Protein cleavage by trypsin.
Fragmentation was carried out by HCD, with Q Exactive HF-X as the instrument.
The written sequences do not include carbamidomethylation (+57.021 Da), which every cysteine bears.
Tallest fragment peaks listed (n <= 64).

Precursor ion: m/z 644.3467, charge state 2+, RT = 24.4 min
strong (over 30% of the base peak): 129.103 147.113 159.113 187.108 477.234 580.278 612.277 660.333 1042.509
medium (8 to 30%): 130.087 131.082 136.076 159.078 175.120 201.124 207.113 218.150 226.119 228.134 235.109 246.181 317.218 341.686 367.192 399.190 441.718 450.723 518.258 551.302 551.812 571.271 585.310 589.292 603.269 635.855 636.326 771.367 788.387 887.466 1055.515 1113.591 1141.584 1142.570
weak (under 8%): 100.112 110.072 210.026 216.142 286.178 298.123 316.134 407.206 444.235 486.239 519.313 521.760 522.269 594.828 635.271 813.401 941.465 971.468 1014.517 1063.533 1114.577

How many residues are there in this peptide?
Residues: 13.

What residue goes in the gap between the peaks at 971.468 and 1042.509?
The gap amounts to 71.041; the matching residue is alanine (A) at residue mass 71.037.

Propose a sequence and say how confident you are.
RAATNAPMSAAVK
Confidence: very strong
Could also be: n/a

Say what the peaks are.
y1+ = 147.113; y2+ = 246.181; y3+ = 317.218; b6+ = 585.310; b7++ = 341.686; b8+ = 813.401; b8++ = 407.206; b9++ = 450.723; b10+ = 971.468; b10++ = 486.239; b11+ = 1042.509; b11++ = 521.760; b12+ = 1141.584; y1-H2O+ = 129.103; y1-NH3+ = 130.087; y11-NH3++ = 522.269; b9-H2O++ = 441.718; b10-H2O++ = 477.234; a11+ = 1014.517; PMS-H2O internal = 298.123; PMS internal = 316.134

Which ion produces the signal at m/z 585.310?
m/z 585.310 represents b6+, namely the first 6 residues (RAATNA), charge 1+.

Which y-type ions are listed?
y1, y2 and y3.

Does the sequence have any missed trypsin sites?
1: after R1.